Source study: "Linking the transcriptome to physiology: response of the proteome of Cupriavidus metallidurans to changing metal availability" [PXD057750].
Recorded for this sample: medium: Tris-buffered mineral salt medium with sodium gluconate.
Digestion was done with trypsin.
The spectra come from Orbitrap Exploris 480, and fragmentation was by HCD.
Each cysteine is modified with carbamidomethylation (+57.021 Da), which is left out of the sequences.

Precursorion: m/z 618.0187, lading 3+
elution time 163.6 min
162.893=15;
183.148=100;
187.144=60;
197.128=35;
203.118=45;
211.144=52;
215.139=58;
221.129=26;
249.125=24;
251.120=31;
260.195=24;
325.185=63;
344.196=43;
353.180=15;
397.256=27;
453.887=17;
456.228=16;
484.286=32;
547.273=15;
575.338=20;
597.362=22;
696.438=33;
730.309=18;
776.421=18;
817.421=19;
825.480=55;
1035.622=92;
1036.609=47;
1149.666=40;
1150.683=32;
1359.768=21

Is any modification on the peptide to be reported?
No, nothing to report.

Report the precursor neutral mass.
1851.034 Da, obtained as 3 × (m/z − 1.00728).

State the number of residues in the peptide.
The peptide has 16 residues.

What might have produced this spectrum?
LTFMPINPLEVISHIK (99%)

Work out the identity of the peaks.
183.148 internal PI-CO; 187.144 a2+; 197.128 b2-H2O+; 211.144 internal PI; 215.139 b2+; 260.195 y2+; 325.185 internal PIN; 344.196 b3-H2O+; 397.256 y3+; 456.228 internal MPIN; 484.286 y4+; 575.338 y10++; 597.362 y5+; 696.438 y6+; 817.421 b7+; 825.480 y7+; 1035.622 y9+; 1149.666 y10+

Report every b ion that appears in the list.
b2 and b7.

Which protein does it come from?
Extra-cytoplasmic solute receptor protein (bug, Q1LFK6), residues 211 to 226.

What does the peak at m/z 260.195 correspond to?
The peak at m/z 260.195 comes from y2+, that is, the last 2 residues (IK), charge 1+.